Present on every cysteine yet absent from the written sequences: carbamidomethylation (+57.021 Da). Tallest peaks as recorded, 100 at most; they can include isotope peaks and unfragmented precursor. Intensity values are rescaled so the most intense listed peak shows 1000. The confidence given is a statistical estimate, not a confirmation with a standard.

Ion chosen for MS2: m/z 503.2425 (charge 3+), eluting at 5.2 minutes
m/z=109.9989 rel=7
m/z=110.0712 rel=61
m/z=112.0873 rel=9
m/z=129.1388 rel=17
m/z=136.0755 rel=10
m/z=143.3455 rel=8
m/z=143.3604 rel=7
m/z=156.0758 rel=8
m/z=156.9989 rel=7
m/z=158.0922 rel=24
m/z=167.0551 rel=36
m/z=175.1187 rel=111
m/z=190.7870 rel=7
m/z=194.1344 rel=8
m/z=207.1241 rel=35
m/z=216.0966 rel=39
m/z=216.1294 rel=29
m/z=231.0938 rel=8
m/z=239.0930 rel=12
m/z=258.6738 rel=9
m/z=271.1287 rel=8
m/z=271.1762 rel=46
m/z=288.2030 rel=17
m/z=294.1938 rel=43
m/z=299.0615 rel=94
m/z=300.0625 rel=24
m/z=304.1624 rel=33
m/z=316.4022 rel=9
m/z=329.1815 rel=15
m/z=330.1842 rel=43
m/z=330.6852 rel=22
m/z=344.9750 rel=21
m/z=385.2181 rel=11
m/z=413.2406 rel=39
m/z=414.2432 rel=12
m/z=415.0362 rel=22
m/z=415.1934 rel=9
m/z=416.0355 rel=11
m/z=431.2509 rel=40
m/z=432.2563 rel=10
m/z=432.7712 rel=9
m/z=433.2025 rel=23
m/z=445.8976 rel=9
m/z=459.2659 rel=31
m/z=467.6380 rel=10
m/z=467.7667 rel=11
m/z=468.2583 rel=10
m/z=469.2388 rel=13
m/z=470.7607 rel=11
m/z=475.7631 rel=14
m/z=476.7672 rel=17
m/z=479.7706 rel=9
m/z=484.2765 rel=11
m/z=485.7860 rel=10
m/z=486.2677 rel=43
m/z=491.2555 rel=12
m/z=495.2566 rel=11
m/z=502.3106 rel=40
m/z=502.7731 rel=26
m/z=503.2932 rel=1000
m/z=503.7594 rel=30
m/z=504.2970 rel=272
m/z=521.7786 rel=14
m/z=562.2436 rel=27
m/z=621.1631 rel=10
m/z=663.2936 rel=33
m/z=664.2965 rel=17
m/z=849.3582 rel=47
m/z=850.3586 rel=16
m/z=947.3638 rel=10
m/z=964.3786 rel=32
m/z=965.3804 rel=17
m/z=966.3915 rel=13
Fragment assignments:
m/z 175.1187: y1 +R
m/z 304.1624: y2 +E
m/z 433.2025: y3 +E
m/z 562.2436: y4 +E
m/z 663.2936: y5 +T
m/z 849.3582: y7 +GE
m/z 964.3786: y8 +D
m/z 294.1938: b2 +[Dimethyl]-KH
m/z 431.2509: b3 +H
m/z 216.1294: b3++
m/z 330.1842: b5++ +LD
m/z 158.0922: y1-NH3
m/z 415.1934: y3-H2O
m/z 947.3638: y8-NH3
m/z 413.2406: b3-H2O
m/z 207.1241: b3-H2O++
m/z 129.1388: a1
m/z 110.0712: H immonium
m/z 112.0873: R-NH3 immonium
m/z 330.6852: b5++ iso1
m/z 414.2432: b3-H2O iso1
m/z 432.2563: b3 iso1
m/z 664.2965: y5 iso1
m/z 850.3586: y7 iso1
m/z 965.3804: y8 iso1
m/z 966.3915: y8 iso2
Interpretation: [Dimethyl]-KHHLDGETEEER
Certainty: 0.70
Other candidates: K[Dimethyl]HHLDGETEEER [0.20]
Localization is not certain.
Protein's organism: Mus musculus

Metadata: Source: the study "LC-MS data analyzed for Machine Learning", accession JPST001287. Sample origin: Mus musculus. Method study using machine learning to classify true peptide chromatographic peaks versus noise in LC-MS/MS data. Tryptic digests of a single mouse liver were analysed unlabelled for algorithm training and evaluation, and as a 1:1 mixture of light and heavy dimethyl-labelled peptides for a quantitative test. Recorded for this sample: strain: C57BL/6; material: liver; health: healthy adult male; extract: tryptic and Lys-C peptides; mix: light and heavy dimethyl-labelled liver digest 1:1. Enzyme: trypsin. Recorded on Q Exactive.